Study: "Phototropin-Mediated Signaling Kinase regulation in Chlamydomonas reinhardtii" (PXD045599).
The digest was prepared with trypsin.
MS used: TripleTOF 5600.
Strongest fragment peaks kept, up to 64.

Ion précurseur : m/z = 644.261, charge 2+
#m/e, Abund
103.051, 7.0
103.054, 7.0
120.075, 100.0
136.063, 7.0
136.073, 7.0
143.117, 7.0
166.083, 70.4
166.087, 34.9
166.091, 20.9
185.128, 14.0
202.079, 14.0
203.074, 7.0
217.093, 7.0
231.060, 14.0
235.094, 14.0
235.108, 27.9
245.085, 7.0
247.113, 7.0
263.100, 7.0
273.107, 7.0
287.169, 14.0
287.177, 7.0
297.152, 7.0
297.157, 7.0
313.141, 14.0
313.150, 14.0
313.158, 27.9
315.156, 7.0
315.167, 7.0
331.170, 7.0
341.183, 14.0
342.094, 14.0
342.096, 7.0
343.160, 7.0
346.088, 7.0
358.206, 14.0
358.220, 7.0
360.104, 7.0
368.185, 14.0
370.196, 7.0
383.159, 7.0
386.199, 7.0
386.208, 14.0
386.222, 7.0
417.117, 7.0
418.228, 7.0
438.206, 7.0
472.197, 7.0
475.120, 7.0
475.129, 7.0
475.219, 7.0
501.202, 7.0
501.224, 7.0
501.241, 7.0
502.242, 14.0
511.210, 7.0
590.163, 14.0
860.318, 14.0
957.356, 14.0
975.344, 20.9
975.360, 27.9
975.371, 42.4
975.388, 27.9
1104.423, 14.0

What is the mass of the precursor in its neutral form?
Subtract 1.00728 from the m/z and multiply the result by 2: 1286.507 Da.

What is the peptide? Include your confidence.
SGGLADDDEDFF
Estimated confidence: 99%

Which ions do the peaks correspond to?
mz,ion
166.087,y1
202.079,b3
287.169,a4
297.157,b4-H2O
313.158,y2
315.167,b4
342.094,internal DDE-H2O
346.088,internal DDD
358.206,a5
360.104,internal DDE
368.185,b5-H2O
386.199,b5
475.129,internal DDDE
501.224,b6
860.318,b9
957.356,b10-H2O
975.360,b10
1104.423,b11-H2O

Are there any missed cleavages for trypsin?
It has none.